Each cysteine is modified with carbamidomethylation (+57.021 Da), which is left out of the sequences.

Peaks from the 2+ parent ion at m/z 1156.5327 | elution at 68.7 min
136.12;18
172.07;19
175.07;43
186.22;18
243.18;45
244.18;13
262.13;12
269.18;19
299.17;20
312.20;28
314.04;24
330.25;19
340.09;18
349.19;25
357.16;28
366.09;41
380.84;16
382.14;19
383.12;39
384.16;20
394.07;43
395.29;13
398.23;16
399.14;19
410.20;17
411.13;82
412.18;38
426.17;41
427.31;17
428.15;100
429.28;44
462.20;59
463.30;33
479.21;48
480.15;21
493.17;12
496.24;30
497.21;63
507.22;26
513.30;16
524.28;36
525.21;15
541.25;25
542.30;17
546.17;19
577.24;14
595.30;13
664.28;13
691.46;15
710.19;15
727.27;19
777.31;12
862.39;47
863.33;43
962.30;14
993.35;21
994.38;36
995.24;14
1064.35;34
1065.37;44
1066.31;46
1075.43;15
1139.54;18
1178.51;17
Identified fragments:
175.07	y1 +R
262.13	y2 +S
349.19	y3 +S
462.20	y4 +L
577.24	y5 +D
862.39	y8 +GNN
993.35	y9 +M
1064.35	y10 +A
172.07	b2 +NG
243.18	b3 +A
357.16	b4 +N
428.15	b5 +A
541.25	b6 +I
340.09	b4-NH3
410.20	b5-H2O
411.13	b5-NH3
524.28	b6-NH3
513.30	a6
136.12	immonium Y
525.21	b6-NH3 13C
Leading candidate: NGANAIYSGASEIAMGNNDLSSR
Conf.: confident, 99%
Other candidates: nothing close
Molecular formula: C93H150N30O37S
Error: +0.4 ppm
Matched intensity: 38%
Bond coverage: 13 of 22

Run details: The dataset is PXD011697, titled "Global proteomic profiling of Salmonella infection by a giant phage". Sample organism: Salmonella phage SPN3US. Conditions of this sample: material: cells; medium: M9CA medium with glucose. The peptides come from proteins digested with trypsin. Instrument of acquisition: Orbitrap Fusion Lumos. Low-resolution MS/MS; allow 0.5 m/z on fragment masses.